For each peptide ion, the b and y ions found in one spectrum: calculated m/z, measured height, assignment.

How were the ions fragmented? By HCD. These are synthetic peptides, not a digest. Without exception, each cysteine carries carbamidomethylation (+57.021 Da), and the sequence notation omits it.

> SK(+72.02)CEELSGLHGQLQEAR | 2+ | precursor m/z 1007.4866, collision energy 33
175.119	31	y1
246.156	24	y2
288.155	45	b2
375.199	10	y3
503.257	12	y4
616.341	9	y5
744.400	12	y6
801.421	64	y7
938.480	77	y8
963.409	17	b8
1051.564	18	y9
1108.586	48	y10
1195.618	100	y11
1270.573	9	b11
1308.702	37	y12
1437.745	23	y13
1566.787	22	y14

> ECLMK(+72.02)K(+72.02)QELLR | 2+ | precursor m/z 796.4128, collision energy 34
175.119	50	y1
288.203	19	y2
401.287	16	y3
529.814	6	y7^2
530.330	19	y4
595.334	3	y8^2
658.388	51	y5
858.504	100	y6
1058.620	98	y7
1189.661	88	y8
1302.745	44	y9

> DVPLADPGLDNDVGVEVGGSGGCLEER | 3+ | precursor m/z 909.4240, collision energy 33
175.119	21	y1
215.103	7	b2
304.162	22	y2
312.155	10	b3
425.239	5	b4
433.204	10	y3
496.277	6	b5
546.288	9	y4
706.319	4	y5
763.340	13	y6
820.362	30	y7
907.394	14	y8
964.415	33	y9
993.489	3	b10
1021.437	100	y10
1107.532	8	b11
1120.505	26	y11
1222.559	3	b12
1249.548	21	y12
1321.627	2	b13
1348.616	3	y13
1378.649	3	b14
1405.638	12	y14
1504.706	2	y15

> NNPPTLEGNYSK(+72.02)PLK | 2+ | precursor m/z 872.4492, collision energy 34
147.113	13	y1
229.093	22	b2
260.197	4	y2
326.146	10	b3
357.250	45	y3
557.366	7	y4
644.398	7	y5
709.880	13	y12^2
758.406	100	y13^2
807.461	5	y6
921.504	3	y7
978.525	22	y8
1107.568	22	y9
1220.652	13	y10
1321.700	12	y11
1418.753	28	y12
1515.805	11	y13

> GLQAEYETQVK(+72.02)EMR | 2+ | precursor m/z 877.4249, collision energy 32
171.113	36	b2
175.119	100	y1
299.171	46	b3
306.159	59	y2
370.208	13	b4
435.202	19	y3
499.251	34	b5
635.318	34	y4
662.314	6	b6
734.387	29	y5
790.369	12	b13^2
791.357	6	b7
862.445	17	y6
963.493	43	y7
1020.463	3	b9
1092.535	53	y8
1255.599	59	y9
1384.641	29	y10
1455.678	28	y11

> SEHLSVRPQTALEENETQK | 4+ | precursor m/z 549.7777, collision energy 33
147.113	14	y1
217.082	5	b2
275.171	9	y2
310.156	2	y5^2
327.166	2	b6^2
345.517	2	b9^3
354.141	38	b3
376.219	24	y3
379.200	1	b10^3
405.217	4	b7^2
467.225	16	b4
505.262	17	y4
517.773	21	b9^2
554.257	5	b5
568.296	55	b10^2
577.295	2	y15^3
603.815	100	b11^2
619.305	26	y5
653.325	3	b6
660.357	31	b12^2
724.878	23	b13^2
748.347	24	y6
789.400	6	b14^2
809.426	7	b7
846.421	1	b15^2
877.390	13	y7
990.474	2	y8
1206.623	9	b11
1319.707	4	b12

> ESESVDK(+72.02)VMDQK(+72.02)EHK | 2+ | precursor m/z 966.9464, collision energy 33
147.113	7	y1
217.082	25	b2
284.172	31	y2
346.124	8	b3
413.214	13	y3
433.157	10	b4
532.225	5	b5
543.766	1	y8^2
613.330	17	y4
643.824	6	y9^2
647.252	5	b6
701.338	8	y10^2
741.389	29	y5
750.872	4	y11^2
794.388	7	y12^2
847.368	6	b7
856.416	38	y6
858.909	2	y13^2
902.425	3	y14^2
946.436	3	b8
987.456	100	y7
1086.525	68	y8
1286.641	26	y9
1401.668	57	y10
1500.736	12	y11
1587.768	8	y12

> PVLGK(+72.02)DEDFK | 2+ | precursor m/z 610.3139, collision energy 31
147.113	35	y1
197.128	100	b2
294.181	36	y2
310.213	14	b3
341.692	1	b6^2
367.234	3	b4
409.208	12	y3
427.201	3	y6^2
455.711	4	y7^2
463.727	1	b8^2
512.253	5	y8^2
537.261	1	b9^2
538.251	12	y4
561.787	1	y9^2
653.278	8	y5
682.377	8	b6
811.420	2	b7
853.394	5	y6
910.415	45	y7
926.447	13	b8
1023.499	82	y8
1073.515	1	b9
1122.568	19	y9

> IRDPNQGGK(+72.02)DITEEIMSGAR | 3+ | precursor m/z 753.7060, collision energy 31
175.119	17	y1
246.156	3	y2
261.129	3	y5^2
270.192	18	b2
298.661	3	b5^2
303.178	25	y3
317.671	1	y6^2
362.690	3	b6^2
382.192	2	y7^2
385.219	20	b3
390.210	44	y4
419.712	1	b8^2
446.713	1	y8^2
482.272	3	b4
497.237	2	y9^2
519.770	8	b9^2
521.250	71	y5
577.283	35	b10^2
596.315	17	b5
633.826	5	b11^2
634.334	59	y6
684.349	13	b12^2
711.351	2	y12^2
724.374	31	b6
739.861	3	y13^2
748.871	6	b13^2
763.377	55	y7
768.372	1	y14^2
781.395	19	b7
813.392	7	b14^2
832.401	1	y15^2
838.417	19	b8
869.934	1	b15^2
892.419	54	y8
937.949	1	y17^2
993.467	100	y9
995.463	12	y18^2
1038.533	15	b9
1073.513	1	y19^2
1106.551	18	y10
1153.560	45	b10
1221.578	22	y11
1266.644	12	b11
1367.691	2	b12
1421.694	1	y12
1478.716	1	y13
1496.734	1	b13
1535.737	1	y14
1625.777	2	b14
1738.861	1	b15

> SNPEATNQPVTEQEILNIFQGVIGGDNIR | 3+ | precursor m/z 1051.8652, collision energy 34
175.119	76	y1
202.082	20	b2
288.203	18	y2
402.246	37	y3
428.178	18	b4
499.215	12	b5
574.294	18	y5
600.262	42	b6
631.316	75	y6
744.400	64	y7
842.364	22	b8
843.468	24	y8
900.490	100	y9
1028.548	45	y10
1175.617	95	y11
1288.701	22	y12
1402.744	46	y13
1515.828	25	y14